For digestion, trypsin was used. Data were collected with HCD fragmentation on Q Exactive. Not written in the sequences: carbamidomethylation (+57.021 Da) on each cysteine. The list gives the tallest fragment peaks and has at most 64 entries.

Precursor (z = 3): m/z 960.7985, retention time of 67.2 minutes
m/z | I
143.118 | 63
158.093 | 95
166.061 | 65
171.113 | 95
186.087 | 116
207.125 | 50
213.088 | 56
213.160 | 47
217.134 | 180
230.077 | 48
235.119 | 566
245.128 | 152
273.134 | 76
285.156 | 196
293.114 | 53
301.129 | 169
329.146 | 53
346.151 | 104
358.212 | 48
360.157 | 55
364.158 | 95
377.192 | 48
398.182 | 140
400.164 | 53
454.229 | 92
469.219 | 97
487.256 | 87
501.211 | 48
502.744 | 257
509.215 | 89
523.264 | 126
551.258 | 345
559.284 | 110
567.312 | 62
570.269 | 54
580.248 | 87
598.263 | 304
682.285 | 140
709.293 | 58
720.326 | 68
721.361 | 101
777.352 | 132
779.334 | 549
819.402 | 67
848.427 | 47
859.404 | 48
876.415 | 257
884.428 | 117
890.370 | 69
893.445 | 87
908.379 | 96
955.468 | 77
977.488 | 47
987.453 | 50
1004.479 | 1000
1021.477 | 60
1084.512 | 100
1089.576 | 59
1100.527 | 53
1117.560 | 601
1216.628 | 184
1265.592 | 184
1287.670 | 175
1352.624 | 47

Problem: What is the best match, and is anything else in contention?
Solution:
#1 NAVEHPEVQIVAVNDPFIEPHYAEY (confidence 99%)

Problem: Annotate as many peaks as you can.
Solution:
682.285	y5
779.334	y6
908.379	y7
1265.592	y10
186.087	b2
285.156	b3
551.258	b5
777.352	b7
876.415	b8
1004.479	b9
502.744	b9++
1117.560	b10
559.284	b10++
1216.628	b11
1287.670	b12
293.114	y2-H2O
890.370	y7-H2O
859.404	b8-NH3
987.453	b9-NH3
1100.527	b10-NH3
848.427	b16-NH3++
158.093	a2
523.264	a5
1089.576	a10
143.118	int(AV-CO)
171.113	int(AV)
207.125	int(HP-CO)
213.088	int(DP)
213.160	int(IV)
217.134	int(PF-CO)
230.077	int(ND)
235.119	int(HP)
245.128	int(PF)
273.134	int(HY-CO)
301.129	int(HY)
329.146	int(VND)
358.212	int(PFI)
360.157	int(DPF)
398.182	int(PHY)
454.229	int(PEVQ)
469.219	int(PHYA)
487.256	int(PFIE)
501.211	int(HYAE)
567.312	int(PEVQI)
598.263	int(PHYAE)

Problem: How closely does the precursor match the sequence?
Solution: m/z (calc) = 960.7995; error = -1.0 ppm.

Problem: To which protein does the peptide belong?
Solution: Glyceraldehyde-3-phosphate dehydrogenase (MMYC01_202119, G0Z838), residues 20 to 44.